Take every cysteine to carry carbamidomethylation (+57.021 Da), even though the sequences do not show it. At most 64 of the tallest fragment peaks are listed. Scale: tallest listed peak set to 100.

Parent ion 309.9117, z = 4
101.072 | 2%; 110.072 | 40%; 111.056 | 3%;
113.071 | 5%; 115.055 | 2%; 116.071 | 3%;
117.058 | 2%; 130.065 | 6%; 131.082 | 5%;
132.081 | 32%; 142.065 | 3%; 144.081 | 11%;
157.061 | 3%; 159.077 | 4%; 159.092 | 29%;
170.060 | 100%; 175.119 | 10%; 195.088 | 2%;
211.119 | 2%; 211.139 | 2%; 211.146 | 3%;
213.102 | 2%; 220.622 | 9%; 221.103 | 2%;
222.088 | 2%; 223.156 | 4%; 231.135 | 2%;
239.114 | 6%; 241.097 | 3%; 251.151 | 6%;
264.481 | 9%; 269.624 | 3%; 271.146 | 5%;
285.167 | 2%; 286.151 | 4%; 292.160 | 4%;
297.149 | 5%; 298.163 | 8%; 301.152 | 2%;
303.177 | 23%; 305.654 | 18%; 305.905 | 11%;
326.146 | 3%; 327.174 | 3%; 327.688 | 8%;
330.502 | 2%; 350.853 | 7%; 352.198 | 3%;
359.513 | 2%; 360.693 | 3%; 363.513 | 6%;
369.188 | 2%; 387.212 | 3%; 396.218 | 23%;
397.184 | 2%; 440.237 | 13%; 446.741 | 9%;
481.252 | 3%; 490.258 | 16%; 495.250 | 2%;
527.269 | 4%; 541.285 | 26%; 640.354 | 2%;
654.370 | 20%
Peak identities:
110.072 immonium H
159.092 immonium W
541.285 y4
303.177 y2
396.218 y6²⁺
654.370 y5
305.654 p-NH3⁴⁺
490.258 y8²⁺
440.237 y3
305.905 p-NH3⁴⁺ M+1
175.119 y1
220.622 y3²⁺
264.481 y6³⁺
446.741 y7²⁺
298.163 y7³⁺
327.688 y5²⁺
350.853 y9³⁺
239.114 internal-TH
251.151 internal-HL
271.146 y4²⁺
131.082 internal-AS-CO
286.151 y2-NH3
159.077 internal-AS
223.156 internal-HL-CO
327.174 y8³⁺
352.198 internal-THL
326.146 internal-STH
481.252 y8-H2O²⁺
387.212 y6-H2O²⁺
221.103 internal-TH-H2O
211.119 internal-TH-CO
101.072 immonium Q
285.167 y2-H2O
397.184 internal-ASTH
Possible peptides:
1. WASTHLTHQR - 99%
PTMs: none
Formula: C54H81N19O15
Observed mass: 1235.618 Da
Order not fixed by the main ion series: none

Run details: Species: Homo sapiens. Sample details: strain: U2OS; material: cells; method: Q Exactive HF; fraction: F5. enzyme=trypsin. The fragmentation method was HCD.